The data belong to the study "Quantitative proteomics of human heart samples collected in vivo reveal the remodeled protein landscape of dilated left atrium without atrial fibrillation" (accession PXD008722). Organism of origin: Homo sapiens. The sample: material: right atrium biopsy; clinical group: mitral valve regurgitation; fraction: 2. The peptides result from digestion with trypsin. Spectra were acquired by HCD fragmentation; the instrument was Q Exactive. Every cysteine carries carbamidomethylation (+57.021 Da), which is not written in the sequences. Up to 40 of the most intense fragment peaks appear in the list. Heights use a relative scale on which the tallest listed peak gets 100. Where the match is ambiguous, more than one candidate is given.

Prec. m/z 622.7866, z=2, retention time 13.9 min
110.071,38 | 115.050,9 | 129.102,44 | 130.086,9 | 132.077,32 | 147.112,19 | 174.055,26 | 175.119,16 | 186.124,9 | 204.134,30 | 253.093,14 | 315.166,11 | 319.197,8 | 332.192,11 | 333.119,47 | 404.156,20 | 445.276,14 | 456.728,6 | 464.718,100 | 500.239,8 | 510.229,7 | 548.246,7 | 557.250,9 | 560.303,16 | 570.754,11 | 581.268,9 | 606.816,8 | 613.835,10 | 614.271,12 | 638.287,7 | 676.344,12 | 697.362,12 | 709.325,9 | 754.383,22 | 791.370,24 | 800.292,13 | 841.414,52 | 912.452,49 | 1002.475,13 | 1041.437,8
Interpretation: NW[+31.9898]ASGHDLQGK - 0.90
Modified residues: dioxidation on W2
Calculated mass: 1243.5582 Da
Precursor mass error: +0.4 ppm
Protein match: NADH dehydrogenase [ubiquinone] 1 alpha subcomplex subunit 7 (NDUFA7, O95182)
Location: 13-23
Order not shown by the fragments: N1-W2
Annotation:
- y1+ +K, 147.112
- y2+ +G, 204.134
- y3+ +Q, 332.192
- y4+ +L, 445.276
- y5+ +D, 560.303
- y6+ +H, 697.362
- y7+ +G, 754.383
- y8+ +S, 841.414
- y9+ +A, 912.452
- y9++, 456.728
- b2+ +NW[+31.9898], 333.119
- b3+ +A, 404.156
- b7+, 800.292
- b9+ +LQ, 1041.437
- y1-H2O+, 129.102
- y1-NH3+, 130.086
- y2-H2O+, 186.124
- y3-NH3+, 315.166
- y10-NH3++, 557.250
- precursor-NH3++, 614.271
- internal-HD, 253.093
- imm H, 110.071